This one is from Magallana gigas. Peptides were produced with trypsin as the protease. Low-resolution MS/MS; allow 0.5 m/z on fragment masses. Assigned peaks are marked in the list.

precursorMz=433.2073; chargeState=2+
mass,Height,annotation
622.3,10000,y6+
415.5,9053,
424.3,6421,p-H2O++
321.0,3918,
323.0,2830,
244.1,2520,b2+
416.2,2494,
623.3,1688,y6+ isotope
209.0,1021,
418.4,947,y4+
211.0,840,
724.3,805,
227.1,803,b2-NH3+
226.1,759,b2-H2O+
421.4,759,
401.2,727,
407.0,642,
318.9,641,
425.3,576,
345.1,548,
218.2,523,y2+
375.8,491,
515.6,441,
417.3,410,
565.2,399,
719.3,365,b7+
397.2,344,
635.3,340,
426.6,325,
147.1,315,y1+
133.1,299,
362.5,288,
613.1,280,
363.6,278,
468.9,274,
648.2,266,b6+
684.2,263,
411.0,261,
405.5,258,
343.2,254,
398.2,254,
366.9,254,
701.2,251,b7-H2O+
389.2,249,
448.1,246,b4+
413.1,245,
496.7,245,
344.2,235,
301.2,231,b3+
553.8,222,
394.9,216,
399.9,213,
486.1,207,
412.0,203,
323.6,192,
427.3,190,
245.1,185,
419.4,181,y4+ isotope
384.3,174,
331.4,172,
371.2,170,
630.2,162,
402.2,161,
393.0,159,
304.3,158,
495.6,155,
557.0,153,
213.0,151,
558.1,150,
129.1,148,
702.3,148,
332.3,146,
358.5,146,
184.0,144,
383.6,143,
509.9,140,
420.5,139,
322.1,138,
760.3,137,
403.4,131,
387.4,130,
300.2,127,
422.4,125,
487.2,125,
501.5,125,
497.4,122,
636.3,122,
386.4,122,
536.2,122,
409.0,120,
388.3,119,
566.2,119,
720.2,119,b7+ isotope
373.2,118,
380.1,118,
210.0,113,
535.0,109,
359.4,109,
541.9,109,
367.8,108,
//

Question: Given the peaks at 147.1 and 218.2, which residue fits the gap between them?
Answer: It works out to 71.1, which fits alanine (A) (residue mass 71.0).

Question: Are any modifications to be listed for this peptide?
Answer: Yes, as follows: oxidation on M4.

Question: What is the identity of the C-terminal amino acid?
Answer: Lysine (K)

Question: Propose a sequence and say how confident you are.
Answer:
1. DQGM(+15.99)SLAK	0.99

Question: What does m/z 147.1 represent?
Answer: The peak at m/z 147.1 is y1+: the last residue (K), charge 1+.

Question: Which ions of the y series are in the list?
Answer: y1, y2, y4 and y6.